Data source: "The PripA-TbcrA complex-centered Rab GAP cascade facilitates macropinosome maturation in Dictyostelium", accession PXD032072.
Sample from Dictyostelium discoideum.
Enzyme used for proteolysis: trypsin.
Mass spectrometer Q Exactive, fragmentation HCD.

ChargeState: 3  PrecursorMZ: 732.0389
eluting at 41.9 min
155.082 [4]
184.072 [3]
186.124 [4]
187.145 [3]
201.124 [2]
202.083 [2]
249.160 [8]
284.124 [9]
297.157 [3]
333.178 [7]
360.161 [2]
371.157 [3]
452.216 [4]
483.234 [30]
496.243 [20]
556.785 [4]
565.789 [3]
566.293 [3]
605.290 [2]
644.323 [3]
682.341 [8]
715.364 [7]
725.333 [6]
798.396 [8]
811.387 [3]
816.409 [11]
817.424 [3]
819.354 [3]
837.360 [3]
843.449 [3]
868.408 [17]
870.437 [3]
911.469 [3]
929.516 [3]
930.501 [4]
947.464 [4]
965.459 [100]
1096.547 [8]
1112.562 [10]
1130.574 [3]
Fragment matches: y3 at 333.18, y4 at 496.24, y6 at 682.34, y7 at 811.39, y8 at 868.41, y9 at 965.46, y9²⁺ at 483.23, b2 at 186.12, b6 at 644.32, b7 at 715.36, b8 at 816.41, b11 at 1130.57, b11²⁺ at 565.79, b3-H2O at 297.16, b8-H2O at 798.40, b11-H2O at 1112.56, b11-H2O²⁺ at 556.79, internal-PG at 155.08, internal-NS-H2O at 184.07, internal-SL at 201.12, internal-NS at 202.08, internal-PGE at 284.12, internal-PGES at 371.16, b11²⁺ M+1 at 566.29
Best candidate: GKEESLATLNSVPGESVYGEK
Confidence in the match: 99%
Mods: none
Monoisotopic mass: 2193.0801 Da
Precursor error: +6.7 ppm
Bonds covered: 11 of 20
Protein: rRNA 2'-O-methyltransferase fibrillarin (fbl, Q55CW0)
Residues: 113-133
Protein's organism: Dictyostelium discoideum